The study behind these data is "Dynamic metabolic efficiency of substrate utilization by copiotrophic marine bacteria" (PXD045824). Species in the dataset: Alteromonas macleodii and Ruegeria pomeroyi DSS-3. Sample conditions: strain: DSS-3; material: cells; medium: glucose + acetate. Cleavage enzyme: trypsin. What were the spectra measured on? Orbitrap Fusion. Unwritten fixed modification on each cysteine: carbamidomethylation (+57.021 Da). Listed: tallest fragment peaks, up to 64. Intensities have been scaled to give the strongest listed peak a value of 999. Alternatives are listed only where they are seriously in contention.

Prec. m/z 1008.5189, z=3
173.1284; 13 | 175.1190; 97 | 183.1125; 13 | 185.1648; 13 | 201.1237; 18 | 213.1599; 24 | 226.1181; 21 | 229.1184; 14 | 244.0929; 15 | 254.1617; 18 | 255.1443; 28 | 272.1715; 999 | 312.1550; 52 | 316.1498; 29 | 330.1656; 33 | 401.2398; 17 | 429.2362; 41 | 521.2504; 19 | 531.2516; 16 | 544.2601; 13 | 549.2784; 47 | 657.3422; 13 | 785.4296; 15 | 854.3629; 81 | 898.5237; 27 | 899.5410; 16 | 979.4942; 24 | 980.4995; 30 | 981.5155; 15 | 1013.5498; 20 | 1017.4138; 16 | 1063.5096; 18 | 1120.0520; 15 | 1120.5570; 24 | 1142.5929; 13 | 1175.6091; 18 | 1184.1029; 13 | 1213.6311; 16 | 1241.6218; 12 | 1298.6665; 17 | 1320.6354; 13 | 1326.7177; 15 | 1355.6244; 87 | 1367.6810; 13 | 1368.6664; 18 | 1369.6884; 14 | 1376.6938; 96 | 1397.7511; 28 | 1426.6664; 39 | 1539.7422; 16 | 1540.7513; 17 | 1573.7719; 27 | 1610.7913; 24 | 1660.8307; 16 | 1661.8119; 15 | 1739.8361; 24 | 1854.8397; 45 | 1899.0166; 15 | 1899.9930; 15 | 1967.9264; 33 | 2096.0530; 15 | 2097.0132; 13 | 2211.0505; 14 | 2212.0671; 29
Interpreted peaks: 175.1190 is y1 +R; 272.1715 is y2 +P; 531.2516 is y5 +GSD; 1063.5096 is y19²⁺; 1120.0520 is y20²⁺ +L; 1184.1029 is y21²⁺ +K; 1241.6218 is y22²⁺ +D; 201.1237 is b2 +IS; 330.1656 is b3 +E; 429.2362 is b4 +V; 657.3422 is b6 +LD; 898.5237 is b8 +KL; 1013.5498 is b9 +D; 1142.5929 is b10 +E; 1213.6311 is b11 +A; 1326.7177 is b12 +L; 1397.7511 is b13 +A; 1899.0166 is b17; 1376.6938 is b25²⁺; 254.1617 is y2-H2O; 255.1443 is y2-NH3; 183.1125 is b2-H2O; 312.1550 is b3-H2O; 1367.6810 is b25-H2O²⁺; 173.1284 is a2; 401.2398 is a4; 185.1648 is int. VL-CO; 213.1599 is int. VL; 226.1181 is int. PQ; 229.1184 is int. EV; 316.1498 is int. SEV; 1120.5570 is y20²⁺ isotope
Peptide call: ISEVLDKLDEALAPQLYPPREDGSDPR (prob. 99%)
Modified residues: none | Molecular formula: C132H211N35O46 | Calculated monoisotopic mass: 3022.5247 Da | Precursor mass error: +3.3 ppm | Cleavages seen: 16 of 26 | Residues the ladder does not order: I1-S2, P14-Y17, P18-D22, G23-D25